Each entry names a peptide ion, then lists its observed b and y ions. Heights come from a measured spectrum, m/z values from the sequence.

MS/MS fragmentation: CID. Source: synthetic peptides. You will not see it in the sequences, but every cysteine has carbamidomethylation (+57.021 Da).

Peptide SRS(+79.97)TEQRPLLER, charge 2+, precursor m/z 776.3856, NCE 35
244.140 | 200 (b2)
385.147 | 20 (b6++)
411.139 | 20 (b3)
417.246 | 50 (y3)
456.275 | 80 (y7++)
463.198 | 20 (b7++)
512.186 | 40 (b4)
520.796 | 30 (y8++)
530.330 | 20 (y4)
568.266 | 50 (b9++)
571.320 | 40 (y9++)
624.808 | 50 (b10++)
627.382 | 549 (y5)
641.229 | 729 (b5)
654.819 | 70 (y10++)
689.330 | 250 (b11++)
732.870 | 190 (y11++)
769.288 | 20 (b6)
911.542 | 999 (y7)
925.389 | 230 (b7)
1022.442 | 80 (b8)
1040.585 | 100 (y8)
1135.526 | 20 (b9)
1141.632 | 40 (y9)
1248.610 | 70 (b10)
1308.631 | 60 (y10)
1377.652 | 450 (b11)

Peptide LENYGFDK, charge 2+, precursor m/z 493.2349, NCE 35
243.134 | 310 (b2)
262.140 | 20 (y2)
357.177 | 60 (b3)
409.208 | 20 (y3)
466.230 | 140 (y4)
520.240 | 30 (b4)
629.293 | 120 (y5)
743.336 | 999 (y6)
839.357 | 40 (b7)
872.378 | 120 (y7)

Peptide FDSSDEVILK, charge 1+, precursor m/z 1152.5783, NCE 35
350.135 | 20 (b3)
373.281 | 130 (y3)
437.167 | 50 (b4)
472.349 | 180 (y4)
552.194 | 90 (b5)
601.392 | 320 (y5)
681.236 | 110 (b6)
716.419 | 90 (y6)
780.305 | 410 (b7)
803.451 | 30 (y7)
890.483 | 999 (y8)
893.389 | 450 (b8)
1005.510 | 10 (y9)
1006.473 | 190 (b9)

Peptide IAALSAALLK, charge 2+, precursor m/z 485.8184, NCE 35
185.128 | 270 (b2)
256.166 | 190 (b3)
260.197 | 30 (y2)
369.250 | 130 (b4)
373.281 | 30 (y3)
393.758 | 30 (y8++)
444.318 | 50 (y4)
456.282 | 40 (b5)
515.355 | 120 (y5)
527.319 | 20 (b6)
598.356 | 20 (b7)
602.387 | 539 (y6)
711.440 | 30 (b8)
715.471 | 240 (y7)
786.508 | 999 (y8)
824.524 | 40 (b9)
857.545 | 150 (y9)

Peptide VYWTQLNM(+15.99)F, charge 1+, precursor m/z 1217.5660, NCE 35
427.165 | 90 (y3)
449.218 | 20 (b3)
540.249 | 140 (y4)
550.266 | 50 (b4)
668.307 | 230 (y5)
678.325 | 250 (b5)
769.355 | 470 (y6)
791.409 | 719 (b6)
905.452 | 410 (b7)
955.434 | 709 (y7)
1052.487 | 999 (b8)
1118.498 | 80 (y8)

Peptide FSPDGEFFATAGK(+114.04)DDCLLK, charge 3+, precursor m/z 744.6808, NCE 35
235.108 | 83 (b2)
531.766 | 83 (y8++)
726.861 | 250 (y12++)
735.338 | 250 (b13++)
800.395 | 83 (y13++)
893.427 | 250 (y15++)
950.941 | 167 (y16++)
999.467 | 999 (y17++)
1042.983 | 83 (y18++)

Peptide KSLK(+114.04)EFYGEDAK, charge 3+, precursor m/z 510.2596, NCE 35
147.113 | 10 (y1)
216.134 | 20 (b2)
218.150 | 140 (y2)
260.124 | 20 (y5++)
286.182 | 50 (b4++)
329.218 | 160 (b3)
333.177 | 120 (y3)
341.656 | 290 (y6++)
350.703 | 70 (b5++)
415.190 | 360 (y7++)
424.237 | 480 (b6++)
462.219 | 140 (y4)
479.711 | 110 (y8++)
519.241 | 969 (y5)
534.280 | 30 (b8++)
571.356 | 130 (b4)
598.801 | 50 (b9++)
600.780 | 70 (y9++)
656.314 | 350 (b10++)
657.322 | 100 (y10++)
682.304 | 999 (y6)
691.833 | 100 (b11++)
700.399 | 350 (b5)
829.373 | 130 (y7)
847.467 | 130 (b6)
958.415 | 40 (y8)

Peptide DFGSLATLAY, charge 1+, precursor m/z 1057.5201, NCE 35
520.240 | 10 (b5)
591.277 | 40 (b6)
692.325 | 90 (b7)
795.425 | 10 (y8)
805.409 | 679 (b8)
876.446 | 999 (b9)

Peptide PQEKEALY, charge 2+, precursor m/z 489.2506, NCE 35
182.081 | 370 (y1)
226.119 | 260 (b2)
295.165 | 160 (y2)
306.653 | 30 (b5++)
342.172 | 50 (b6++)
355.161 | 170 (b3)
366.202 | 20 (y3)
376.695 | 20 (y6++)
398.714 | 999 (b7++)
440.724 | 50 (y7++)
483.256 | 60 (b4)
612.299 | 130 (b5)
623.340 | 110 (y5)
683.336 | 230 (b6)
752.383 | 509 (y6)
796.420 | 669 (b7)
880.441 | 120 (y7)

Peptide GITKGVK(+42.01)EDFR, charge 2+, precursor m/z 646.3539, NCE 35
272.160 | 30 (b3)
322.187 | 949 (y2)
400.255 | 100 (b4)
418.219 | 10 (y6++)
428.250 | 30 (b8++)
437.214 | 60 (y3)
457.277 | 40 (b5)
485.764 | 60 (b9++)
510.777 | 150 (y8++)
556.345 | 90 (b6)
561.301 | 350 (y9++)
566.257 | 80 (y4)
617.843 | 30 (y10++)
726.451 | 60 (b7)
736.362 | 200 (y5)
835.431 | 110 (y6)
855.493 | 50 (b8)
892.452 | 939 (y7)
970.520 | 999 (b9)
1020.547 | 70 (y8)
1117.589 | 30 (b10)
1121.595 | 50 (y9)

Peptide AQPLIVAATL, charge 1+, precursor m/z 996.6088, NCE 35
523.324 | 80 (b5)
587.376 | 20 (y6)
622.392 | 210 (b6)
693.429 | 280 (b7)
764.466 | 809 (b8)
797.513 | 210 (y8)
865.514 | 999 (b9)

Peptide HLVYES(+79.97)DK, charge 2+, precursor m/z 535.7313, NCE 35
251.150 | 360 (b2)
257.145 | 20 (b4++)
262.140 | 90 (y2)
279.594 | 20 (y4++)
350.219 | 130 (b3)
361.126 | 60 (y5++)
405.165 | 90 (b6++)
410.660 | 20 (y6++)
429.138 | 110 (y3)
462.679 | 150 (b7++)
467.202 | 80 (y7++)
513.282 | 999 (b4)
558.181 | 40 (y4)
642.325 | 80 (b5)
721.244 | 110 (y5)
809.323 | 40 (b6)
820.312 | 230 (y6)
924.350 | 90 (b7)
933.396 | 40 (y7)

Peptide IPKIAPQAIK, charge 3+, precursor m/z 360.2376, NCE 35
147.113 | 20 (y1)
211.144 | 20 (b2)
226.665 | 10 (b4++)
260.197 | 10 (y2)
262.184 | 40 (b5++)
278.676 | 180 (y5++)
310.710 | 30 (b6++)
314.195 | 10 (y6++)
331.234 | 80 (y3)
339.239 | 10 (b3)
374.739 | 40 (b7++)
410.258 | 50 (b8++)
434.784 | 110 (y8++)
452.323 | 10 (b4)
459.293 | 30 (y4)
466.800 | 10 (b9++)
483.311 | 999 (y9++)
523.360 | 70 (b5)
556.345 | 70 (y5)
740.466 | 30 (y7)

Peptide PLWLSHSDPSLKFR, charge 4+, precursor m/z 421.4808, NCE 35
211.144 | 40 (b2)
322.187 | 20 (y2)
367.703 | 20 (b6++)
374.229 | 999 (y6++)
397.223 | 10 (b3)
450.282 | 20 (y3)
468.732 | 749 (b8++)
475.259 | 20 (y8++)
491.593 | 90 (y12+++)
510.307 | 10 (b4)
529.288 | 20 (y13+++)
543.788 | 20 (y9++)
563.366 | 20 (y4)
587.304 | 20 (y10++)
643.846 | 10 (y11++)
650.398 | 10 (y5)